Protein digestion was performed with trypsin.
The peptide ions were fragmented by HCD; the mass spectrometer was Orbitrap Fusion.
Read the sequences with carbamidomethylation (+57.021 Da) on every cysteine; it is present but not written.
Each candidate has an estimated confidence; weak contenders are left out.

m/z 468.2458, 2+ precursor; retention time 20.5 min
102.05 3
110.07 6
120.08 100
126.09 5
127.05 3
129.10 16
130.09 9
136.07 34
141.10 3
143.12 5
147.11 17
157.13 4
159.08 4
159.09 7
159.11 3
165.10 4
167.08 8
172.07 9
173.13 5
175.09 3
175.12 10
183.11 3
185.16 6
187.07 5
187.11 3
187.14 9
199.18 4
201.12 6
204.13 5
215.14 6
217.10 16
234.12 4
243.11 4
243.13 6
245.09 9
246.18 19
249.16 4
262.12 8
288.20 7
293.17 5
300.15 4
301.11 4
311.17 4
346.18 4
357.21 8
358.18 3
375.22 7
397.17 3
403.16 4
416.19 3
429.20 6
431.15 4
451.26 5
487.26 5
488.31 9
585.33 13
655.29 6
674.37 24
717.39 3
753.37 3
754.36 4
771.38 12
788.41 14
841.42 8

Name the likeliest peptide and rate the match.
FNGEIEVK
Confidence: 99%

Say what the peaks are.
102.05 imm(E); 120.08 imm(F); 129.10 y1-H2O; 130.09 y1-NH3; 147.11 y1; 159.08 int(GE-CO); 172.07 int(NG); 187.07 int(GE); 215.14 int(EI-CO); 234.12 a2; 243.13 int(EI); 245.09 b2-NH3; 246.18 y2; 262.12 b2; 300.15 int(GEI); 301.11 int(NGE); 357.21 y3-H2O; 375.22 y3; 429.20 int(GEIE); 431.15 b4-NH3; 488.31 y4; 674.37 y6; 771.38 y7-NH3; 788.41 y7

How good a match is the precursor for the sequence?
Expected m/z 468.2453; deviation +1.1 ppm.

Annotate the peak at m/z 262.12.
That's b2 at m/z 262.12, in other words the first 2 residues (FN), charge 1+.